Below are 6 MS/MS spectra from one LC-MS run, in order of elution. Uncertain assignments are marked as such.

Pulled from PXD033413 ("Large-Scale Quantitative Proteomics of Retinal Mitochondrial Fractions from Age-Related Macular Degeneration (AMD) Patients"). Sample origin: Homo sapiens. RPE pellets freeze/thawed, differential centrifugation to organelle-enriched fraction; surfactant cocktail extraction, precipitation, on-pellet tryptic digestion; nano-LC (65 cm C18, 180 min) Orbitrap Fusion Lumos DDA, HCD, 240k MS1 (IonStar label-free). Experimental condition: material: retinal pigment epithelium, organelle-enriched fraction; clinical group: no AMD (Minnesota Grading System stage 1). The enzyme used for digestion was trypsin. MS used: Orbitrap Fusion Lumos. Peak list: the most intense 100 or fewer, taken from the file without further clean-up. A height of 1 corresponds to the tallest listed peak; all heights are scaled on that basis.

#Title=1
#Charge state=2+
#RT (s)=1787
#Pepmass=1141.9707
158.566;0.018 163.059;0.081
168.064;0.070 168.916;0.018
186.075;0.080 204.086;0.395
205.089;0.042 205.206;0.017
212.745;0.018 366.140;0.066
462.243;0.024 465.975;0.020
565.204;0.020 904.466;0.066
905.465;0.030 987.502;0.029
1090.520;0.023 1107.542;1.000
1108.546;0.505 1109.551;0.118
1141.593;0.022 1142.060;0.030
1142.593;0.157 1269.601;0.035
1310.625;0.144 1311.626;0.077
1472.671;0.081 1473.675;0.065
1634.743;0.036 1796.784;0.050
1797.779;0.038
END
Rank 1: unidentified

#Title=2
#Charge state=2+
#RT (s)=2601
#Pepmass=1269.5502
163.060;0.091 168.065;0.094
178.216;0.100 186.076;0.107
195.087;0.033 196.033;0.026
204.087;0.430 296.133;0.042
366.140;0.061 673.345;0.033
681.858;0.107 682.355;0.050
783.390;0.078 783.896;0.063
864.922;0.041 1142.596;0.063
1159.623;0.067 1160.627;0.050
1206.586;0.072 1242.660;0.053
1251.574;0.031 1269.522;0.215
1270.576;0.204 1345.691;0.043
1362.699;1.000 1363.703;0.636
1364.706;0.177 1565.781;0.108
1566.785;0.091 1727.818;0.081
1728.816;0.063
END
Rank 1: GHTLTLN[Glycan:HexNAc2Hex6]FTR (90%)
Fragment assignments:
| m/z | ion |
|---|---|
| 168.065 | oxonium HexNAc-2H2O |
| 186.076 | oxonium HexNAc-H2O |
| 195.087 | b2 |
| 204.087 | oxonium HexNAc |
| 296.133 | b3 |
| 366.140 | oxonium HexHexNAc |
| 681.858 | Y1²⁺ |
| 682.355 | Y1²⁺ isotope |
| 783.390 | Y2²⁺ |
| 783.896 | Y2²⁺ isotope |
| 1159.623 | Y0 |
| 1160.627 | Y0 isotope |
| 1362.699 | Y1 |
| 1363.703 | Y1 isotope |
| 1364.706 | Y1 2nd isotope |
| 1565.781 | Y2 |
| 1566.785 | Y2 isotope |
| 1727.818 | Y3 |
| 1728.816 | Y3 isotope |

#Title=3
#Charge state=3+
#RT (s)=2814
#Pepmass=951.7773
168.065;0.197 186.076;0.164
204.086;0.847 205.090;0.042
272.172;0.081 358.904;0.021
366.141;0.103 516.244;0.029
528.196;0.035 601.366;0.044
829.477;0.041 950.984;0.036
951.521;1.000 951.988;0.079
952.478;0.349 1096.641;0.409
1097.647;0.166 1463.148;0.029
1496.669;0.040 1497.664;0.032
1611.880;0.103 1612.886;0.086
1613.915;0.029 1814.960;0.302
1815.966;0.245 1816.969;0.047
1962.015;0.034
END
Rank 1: ANTTQPGIVEGGQVLK with an N-glycan of about 1241 Da, composition not settled (90%)
Fragment assignments:
| m/z | ion |
|---|---|
| 168.065 | oxonium HexNAc-2H2O |
| 186.076 | oxonium HexNAc-H2O |
| 204.086 | oxonium HexNAc |
| 205.090 | oxonium HexNAc isotope |
| 366.141 | oxonium HexHexNAc |
| 516.244 | b5 |
| 528.196 | oxonium Hex2HexNAc |
| 601.366 | y6 |
| 829.477 | y8 |
| 1096.641 | y11 |
| 1097.647 | y11 isotope |
| 1611.880 | Y0 |
| 1612.886 | Y0 isotope |
| 1814.960 | Y1 |
| 1815.966 | Y1 isotope |
| 1816.969 | Y1 2nd isotope |

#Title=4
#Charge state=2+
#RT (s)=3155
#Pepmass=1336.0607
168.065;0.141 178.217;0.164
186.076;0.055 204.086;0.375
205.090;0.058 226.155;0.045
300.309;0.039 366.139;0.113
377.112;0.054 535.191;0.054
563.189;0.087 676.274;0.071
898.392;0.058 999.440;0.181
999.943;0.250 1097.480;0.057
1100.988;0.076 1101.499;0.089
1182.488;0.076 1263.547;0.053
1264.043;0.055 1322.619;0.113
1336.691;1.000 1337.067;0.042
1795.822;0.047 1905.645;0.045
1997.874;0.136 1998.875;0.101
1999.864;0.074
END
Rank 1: TC[Carbamidomethyl]DWLPKPNMSASC[Carbamidomethyl]K with an N-glycan of about 876 Da, composition not settled (90%)
Fragment assignments:
| m/z | ion |
|---|---|
| 168.065 | oxonium HexNAc-2H2O |
| 186.076 | oxonium HexNAc-H2O |
| 204.086 | oxonium HexNAc |
| 205.090 | oxonium HexNAc isotope |
| 226.155 | internal-PK |
| 366.139 | oxonium HexHexNAc |
| 377.112 | b3 |
| 563.189 | b4 |
| 676.274 | b5 |
| 999.440 | Y1²⁺ |
| 999.943 | Y1²⁺ isotope |
| 1100.988 | Y2²⁺ |
| 1101.499 | Y2²⁺ isotope |
| 1997.874 | Y1 |
| 1998.875 | Y1 isotope |
| 1999.864 | Y1 2nd isotope |

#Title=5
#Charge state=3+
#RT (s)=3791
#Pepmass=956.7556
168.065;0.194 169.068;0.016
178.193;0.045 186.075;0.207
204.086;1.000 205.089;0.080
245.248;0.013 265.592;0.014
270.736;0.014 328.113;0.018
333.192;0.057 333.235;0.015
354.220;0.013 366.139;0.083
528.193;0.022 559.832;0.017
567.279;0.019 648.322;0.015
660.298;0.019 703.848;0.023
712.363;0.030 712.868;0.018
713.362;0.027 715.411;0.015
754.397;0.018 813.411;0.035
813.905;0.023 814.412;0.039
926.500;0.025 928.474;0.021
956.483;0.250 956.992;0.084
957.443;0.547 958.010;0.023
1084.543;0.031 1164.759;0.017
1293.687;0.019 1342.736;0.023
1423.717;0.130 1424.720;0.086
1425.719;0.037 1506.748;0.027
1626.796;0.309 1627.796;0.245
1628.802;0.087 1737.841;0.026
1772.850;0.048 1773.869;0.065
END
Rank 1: AGPN[Glycan:HexNAc4Hex3Fuc1]GTLFVADAYK (90%)
Fragment assignments:
| m/z | ion |
|---|---|
| 168.065 | oxonium HexNAc-2H2O |
| 169.068 | oxonium HexNAc-2H2O isotope |
| 186.075 | oxonium HexNAc-H2O |
| 204.086 | oxonium HexNAc |
| 205.089 | oxonium HexNAc isotope |
| 366.139 | oxonium HexHexNAc |
| 528.193 | oxonium Hex2HexNAc |
| 567.279 | y5 |
| 648.322 | y12²⁺ |
| 712.363 | Y0²⁺ |
| 712.868 | Y0²⁺ isotope |
| 813.411 | y7 |
| 926.500 | y8 |
| 928.474 | b10 |
| 1423.717 | Y0 |
| 1424.720 | Y0 isotope |
| 1425.719 | Y0 2nd isotope |
| 1626.796 | Y1 |
| 1627.796 | Y1 isotope |
| 1628.802 | Y1 2nd isotope |
| 1772.850 | Y1+Fuc |

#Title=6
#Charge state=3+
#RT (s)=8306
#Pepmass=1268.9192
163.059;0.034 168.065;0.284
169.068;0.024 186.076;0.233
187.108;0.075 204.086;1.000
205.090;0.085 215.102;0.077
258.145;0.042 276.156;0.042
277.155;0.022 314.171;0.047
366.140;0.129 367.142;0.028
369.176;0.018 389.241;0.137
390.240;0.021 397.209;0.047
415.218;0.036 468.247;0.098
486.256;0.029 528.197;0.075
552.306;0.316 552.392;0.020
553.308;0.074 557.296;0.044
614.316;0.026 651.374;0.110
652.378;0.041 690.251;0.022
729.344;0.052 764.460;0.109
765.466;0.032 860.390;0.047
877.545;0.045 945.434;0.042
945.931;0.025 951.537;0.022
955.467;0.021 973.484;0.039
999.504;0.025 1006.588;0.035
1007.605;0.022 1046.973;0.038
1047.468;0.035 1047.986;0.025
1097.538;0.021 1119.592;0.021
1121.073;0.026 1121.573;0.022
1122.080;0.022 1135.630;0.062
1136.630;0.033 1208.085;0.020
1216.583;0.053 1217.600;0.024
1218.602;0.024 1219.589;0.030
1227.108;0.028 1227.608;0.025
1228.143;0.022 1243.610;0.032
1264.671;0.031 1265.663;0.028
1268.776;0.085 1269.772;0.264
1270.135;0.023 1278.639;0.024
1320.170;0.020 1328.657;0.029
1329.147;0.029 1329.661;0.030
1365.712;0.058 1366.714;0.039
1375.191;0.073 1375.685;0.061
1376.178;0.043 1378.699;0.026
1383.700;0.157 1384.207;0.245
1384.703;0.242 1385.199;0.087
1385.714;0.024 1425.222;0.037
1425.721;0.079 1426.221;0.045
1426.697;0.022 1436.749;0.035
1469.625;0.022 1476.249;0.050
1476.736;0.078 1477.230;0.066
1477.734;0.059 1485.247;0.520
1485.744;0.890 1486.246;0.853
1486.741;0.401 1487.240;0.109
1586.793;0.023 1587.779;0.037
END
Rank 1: DVVTAAGDMLKDNATEEEILVYLEK plus an N-glycan near 1038 Da; its composition is open (90%)
Fragment assignments:
| m/z | ion |
|---|---|
| 168.065 | oxonium HexNAc-2H2O |
| 169.068 | oxonium HexNAc-2H2O isotope |
| 186.076 | oxonium HexNAc-H2O |
| 187.108 | a2 |
| 204.086 | oxonium HexNAc |
| 205.090 | oxonium HexNAc isotope |
| 215.102 | b2 |
| 258.145 | y2-H2O |
| 276.156 | y2 |
| 277.155 | internal-YL |
| 314.171 | b3 |
| 366.140 | oxonium HexHexNAc |
| 367.142 | oxonium HexHexNAc isotope |
| 389.241 | y3 |
| 390.240 | y3 isotope |
| 397.209 | b4-H2O |
| 415.218 | b4 |
| 468.247 | b5-H2O |
| 486.256 | b5 |
| 528.197 | oxonium Hex2HexNAc |
| 552.306 | y4 |
| 553.308 | y4 isotope |
| 557.296 | b6 |
| 614.316 | b7 |
| 651.374 | y5 |
| 652.378 | y5 isotope |
| 729.344 | b8 |
| 764.460 | y6 |
| 765.466 | y6 isotope |
| 860.390 | b9 |
| 877.545 | y7 |
| 945.434 | b18²⁺ |
| 945.931 | b18²⁺ isotope |
| 955.467 | b10-H2O |
| 973.484 | b10 |
| 1006.588 | y8 |
| 1135.630 | y9 |
| 1136.630 | y9 isotope |
| 1216.583 | b12 |
| 1227.108 | y22²⁺ |
| 1227.608 | y22²⁺ isotope |
| 1264.671 | y10 |
| 1365.712 | y11 |
| 1366.714 | y11 isotope |
| 1383.700 | Y0²⁺ |
| 1384.207 | Y0²⁺ isotope |
| 1384.703 | Y0²⁺ 2nd isotope |
| 1385.199 | Y0²⁺ 3rd isotope |
| 1436.749 | y12 |
| 1485.247 | Y1²⁺ |
| 1485.744 | Y1²⁺ isotope |
| 1486.246 | Y1²⁺ 2nd isotope |
| 1486.741 | Y1²⁺ 3rd isotope |
| 1586.793 | Y2²⁺ |